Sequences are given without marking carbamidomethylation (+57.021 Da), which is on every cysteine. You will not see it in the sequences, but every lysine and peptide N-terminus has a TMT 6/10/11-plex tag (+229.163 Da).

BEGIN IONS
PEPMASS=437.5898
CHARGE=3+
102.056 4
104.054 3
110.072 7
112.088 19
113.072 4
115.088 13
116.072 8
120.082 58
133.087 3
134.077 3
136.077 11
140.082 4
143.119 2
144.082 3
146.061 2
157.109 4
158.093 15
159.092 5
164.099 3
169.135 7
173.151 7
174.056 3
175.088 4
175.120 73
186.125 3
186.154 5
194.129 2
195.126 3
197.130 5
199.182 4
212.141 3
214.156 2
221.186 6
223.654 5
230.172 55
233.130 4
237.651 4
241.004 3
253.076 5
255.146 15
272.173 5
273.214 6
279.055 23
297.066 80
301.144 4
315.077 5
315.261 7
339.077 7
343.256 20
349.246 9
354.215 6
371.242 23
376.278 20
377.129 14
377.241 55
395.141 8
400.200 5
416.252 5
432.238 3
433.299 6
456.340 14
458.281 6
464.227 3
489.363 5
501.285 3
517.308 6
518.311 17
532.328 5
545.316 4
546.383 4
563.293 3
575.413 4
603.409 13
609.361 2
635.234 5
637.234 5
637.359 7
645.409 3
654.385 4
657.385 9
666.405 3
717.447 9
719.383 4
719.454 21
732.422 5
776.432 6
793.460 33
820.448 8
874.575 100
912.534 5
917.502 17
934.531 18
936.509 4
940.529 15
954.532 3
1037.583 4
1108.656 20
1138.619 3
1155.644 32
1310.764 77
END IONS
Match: FPYRFPVR (high, 99%)
Chemical formula: C62[13C]4H96N15[15N]O12 | Mass error: -1.7 ppm | Share of listed intensity explained: 46% | Bond coverage: 6 of 7 | From protein: NAD-reducing hydrogenase HoxS subunit gamma (hoxU, P22318) | Residues: 122-129 | Protein's organism: Cupriavidus necator | Observed mass: 1309.748 Da | Residues the ladder does not order: P2-Y3
Labelled peaks:
- R-NH3 immonium, 112.088
- F immonium, 120.082
- Y immonium, 136.077
- y1-H2O, 157.109
- y1-NH3, 158.093
- y1, 175.120
- y3(2+), 186.125
- whole tag, 230.172
- a1, 349.246
- y3-NH3, 354.215
- y3, 371.242
- b1, 377.241
- y4-NH3, 501.285
- y4, 518.311
- a3, 609.361
- b3, 637.359
- y5-NH3, 657.385
- b4-NH3, 776.432
- b4, 793.460
- y6-NH3, 820.448
- a5, 912.534
- y7-NH3, 917.502
- y7, 934.531
- b5, 940.529
- b6, 1037.583
- p, 1310.764

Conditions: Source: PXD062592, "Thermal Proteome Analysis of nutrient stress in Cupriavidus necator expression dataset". The sample under study is from Cupriavidus necator H16. Sample details: strain: H16; material: cells. Protein digestion was performed with trypsin. The spectra were recorded on Q Exactive. Fragment m/z values are singly charged equivalents where a charge could be assigned, and as recorded otherwise.